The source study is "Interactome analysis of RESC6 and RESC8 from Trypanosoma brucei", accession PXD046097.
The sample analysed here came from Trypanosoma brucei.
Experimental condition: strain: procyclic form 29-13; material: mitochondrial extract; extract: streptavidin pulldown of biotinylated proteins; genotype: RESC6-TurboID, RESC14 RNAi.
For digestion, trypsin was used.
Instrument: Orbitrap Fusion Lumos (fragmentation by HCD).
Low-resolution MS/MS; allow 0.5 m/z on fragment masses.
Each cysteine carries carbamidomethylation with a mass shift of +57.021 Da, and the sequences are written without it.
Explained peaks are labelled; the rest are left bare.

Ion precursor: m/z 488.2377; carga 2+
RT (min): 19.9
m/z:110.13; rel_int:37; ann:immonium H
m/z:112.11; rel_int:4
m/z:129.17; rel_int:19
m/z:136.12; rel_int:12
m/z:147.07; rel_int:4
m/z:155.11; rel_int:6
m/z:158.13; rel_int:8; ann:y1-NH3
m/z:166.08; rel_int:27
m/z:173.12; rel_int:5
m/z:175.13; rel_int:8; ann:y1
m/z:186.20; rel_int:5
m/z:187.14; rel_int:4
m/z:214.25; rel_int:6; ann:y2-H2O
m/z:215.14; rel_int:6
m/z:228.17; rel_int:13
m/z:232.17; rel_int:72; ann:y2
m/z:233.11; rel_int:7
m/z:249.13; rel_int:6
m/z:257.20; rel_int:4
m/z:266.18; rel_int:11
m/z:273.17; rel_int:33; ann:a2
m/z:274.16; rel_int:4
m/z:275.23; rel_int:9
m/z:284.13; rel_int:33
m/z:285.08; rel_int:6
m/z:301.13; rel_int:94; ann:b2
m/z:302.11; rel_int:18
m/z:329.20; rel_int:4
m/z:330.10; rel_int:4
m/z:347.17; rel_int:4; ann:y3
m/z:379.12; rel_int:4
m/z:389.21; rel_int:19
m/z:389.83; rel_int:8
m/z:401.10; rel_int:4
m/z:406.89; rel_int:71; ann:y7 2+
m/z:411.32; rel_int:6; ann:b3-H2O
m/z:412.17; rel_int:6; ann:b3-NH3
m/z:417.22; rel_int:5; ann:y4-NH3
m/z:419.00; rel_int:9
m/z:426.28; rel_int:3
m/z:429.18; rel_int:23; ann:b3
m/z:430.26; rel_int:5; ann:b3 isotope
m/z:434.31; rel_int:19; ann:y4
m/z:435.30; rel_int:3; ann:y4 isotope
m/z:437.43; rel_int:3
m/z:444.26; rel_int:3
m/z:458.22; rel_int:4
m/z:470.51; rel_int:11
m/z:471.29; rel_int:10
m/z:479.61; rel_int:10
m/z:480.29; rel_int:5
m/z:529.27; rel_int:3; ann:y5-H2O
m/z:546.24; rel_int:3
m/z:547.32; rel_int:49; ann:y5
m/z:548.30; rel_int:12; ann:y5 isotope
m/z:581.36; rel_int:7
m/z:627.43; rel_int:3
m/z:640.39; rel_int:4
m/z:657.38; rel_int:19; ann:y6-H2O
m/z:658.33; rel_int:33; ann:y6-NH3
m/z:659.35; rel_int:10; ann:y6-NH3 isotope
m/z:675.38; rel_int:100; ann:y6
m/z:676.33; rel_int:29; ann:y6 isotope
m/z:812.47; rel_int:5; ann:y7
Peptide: YHQLSDGR
Confidence: 99%
Alternative assignments: none in contention
Modified residues: none
Elemental formula: C41H62N14O14
Calculated monoisotopic mass: 974.4570 Da
Precursor mass error: +3.9 ppm
Intensity explained: 68%
Source protein: NADH dehydrogenase [ubiquinone] 1 alpha subcomplex assembly factor 3 (Tb11.01.1500, Q383V4)
Organism: Trypanosoma brucei
Observed mass: 974.461 Da
Residues the ladder does not order: none